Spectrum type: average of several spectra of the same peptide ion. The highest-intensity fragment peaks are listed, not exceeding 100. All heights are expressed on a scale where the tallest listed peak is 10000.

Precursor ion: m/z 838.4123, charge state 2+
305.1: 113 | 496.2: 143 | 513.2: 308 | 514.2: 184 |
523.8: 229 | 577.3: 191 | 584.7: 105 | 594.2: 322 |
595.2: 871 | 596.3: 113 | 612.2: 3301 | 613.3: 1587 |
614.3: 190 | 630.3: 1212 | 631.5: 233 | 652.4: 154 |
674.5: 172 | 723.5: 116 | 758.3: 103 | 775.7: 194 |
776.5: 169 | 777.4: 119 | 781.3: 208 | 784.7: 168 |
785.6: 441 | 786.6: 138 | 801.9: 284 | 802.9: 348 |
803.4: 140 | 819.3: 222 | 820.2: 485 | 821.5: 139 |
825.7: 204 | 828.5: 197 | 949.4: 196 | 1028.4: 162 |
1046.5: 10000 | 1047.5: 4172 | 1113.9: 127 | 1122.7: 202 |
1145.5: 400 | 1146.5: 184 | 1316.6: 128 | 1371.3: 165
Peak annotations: {"305.1": "y3", "513.2": "b5-H2O", "523.8": "y10++", "612.2": "b6-H2O", "613.3": "b6-H2O iso1", "630.3": "b6 or y12++", "781.3": "y7", "1046.5": "y10", "1047.5": "y10 iso1", "1145.5": "y11", "1146.5": "y11 iso1"}
Candidate: ETEGNVPPAETFVSAK
Assignment confidence: 99%
Modified residues: none | Formula: C73H114N18O27 | Explained intensity: 75% | Backbone bonds with an ion: 4 of 15 | Residues whose order the peaks leave open: E1-N5, P7-A9, E10-V13, S14-K16

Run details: The origin of the sample is Rattus norvegicus. The peptide ions were fragmented by CID. Fragment tolerance: 0.5 m/z.